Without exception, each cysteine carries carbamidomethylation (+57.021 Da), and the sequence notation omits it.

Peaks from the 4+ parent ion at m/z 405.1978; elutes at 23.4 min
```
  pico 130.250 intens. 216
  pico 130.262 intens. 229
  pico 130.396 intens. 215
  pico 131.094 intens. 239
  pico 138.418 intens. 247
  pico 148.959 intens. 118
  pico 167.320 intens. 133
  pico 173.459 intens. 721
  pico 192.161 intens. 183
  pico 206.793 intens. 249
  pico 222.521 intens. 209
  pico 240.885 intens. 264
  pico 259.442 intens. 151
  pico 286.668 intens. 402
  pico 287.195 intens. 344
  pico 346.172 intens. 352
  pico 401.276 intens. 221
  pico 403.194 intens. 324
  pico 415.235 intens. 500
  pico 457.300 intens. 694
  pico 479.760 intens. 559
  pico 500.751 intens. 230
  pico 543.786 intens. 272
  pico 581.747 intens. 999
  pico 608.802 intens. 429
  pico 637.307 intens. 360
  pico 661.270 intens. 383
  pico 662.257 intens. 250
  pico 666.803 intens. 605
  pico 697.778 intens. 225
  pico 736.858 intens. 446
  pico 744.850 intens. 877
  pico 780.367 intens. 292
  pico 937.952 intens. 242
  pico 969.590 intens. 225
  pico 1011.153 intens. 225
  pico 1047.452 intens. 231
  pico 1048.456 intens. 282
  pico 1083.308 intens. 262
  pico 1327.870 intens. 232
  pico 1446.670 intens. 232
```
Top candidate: EQAGEEEKEDAVRK
ID confidence: secure
Molecular formula: C65H108N20O28
Cleavages seen: 9 of 13
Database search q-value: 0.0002
Protein: Sodium channel protein type 2 subunit alpha (Scn2a, B1AWN6)
Order not fixed by the main ion series: Q2-A3, K8-E9, A11-V12
Peak annotations:
131.094,z1
286.668,z5²⁺
287.195,z2
346.172,c3
403.194,c4
415.235,z7²⁺
457.300,z4
479.760,z8²⁺
581.747,c10²⁺
608.802,z10²⁺
637.307,z11²⁺
666.803,c12²⁺
736.858,z13²⁺
744.850,c13²⁺
1047.452,c9
1048.456,c9+i

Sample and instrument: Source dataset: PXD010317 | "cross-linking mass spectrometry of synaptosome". This sample is of Mus musculus origin. Enzyme: trypsin. MS/MS on LTQ Orbitrap Elite, fragmentation by ETD.